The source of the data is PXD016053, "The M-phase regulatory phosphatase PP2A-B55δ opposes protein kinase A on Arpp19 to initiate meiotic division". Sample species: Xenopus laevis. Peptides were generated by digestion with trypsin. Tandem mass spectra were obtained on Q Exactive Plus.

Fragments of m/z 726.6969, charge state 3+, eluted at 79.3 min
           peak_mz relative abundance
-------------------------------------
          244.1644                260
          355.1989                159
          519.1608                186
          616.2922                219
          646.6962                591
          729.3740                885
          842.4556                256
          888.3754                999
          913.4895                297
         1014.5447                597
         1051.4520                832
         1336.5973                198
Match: DLREEMNYITAIIEDQPK (90%)
PTMs: none | Theoretical neutral mass: 2177.0674 Da | Intensity explained: 86% | Backbone bonds with an ion: 8 of 17 | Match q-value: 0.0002 | Measured neutral mass: 2177.069 Da | Residues whose order the peaks leave open: D1-N7, E14-Q16, P17-K18
Interpreted peaks: 244.1644 is y2; 616.2922 is y5; 729.3740 is y6; 842.4556 is y7; 913.4895 is y8; 1014.5447 is y9; 888.3754 is b7; 1051.4520 is b8; 1336.5973 is b11; 355.1989 is y3-NH3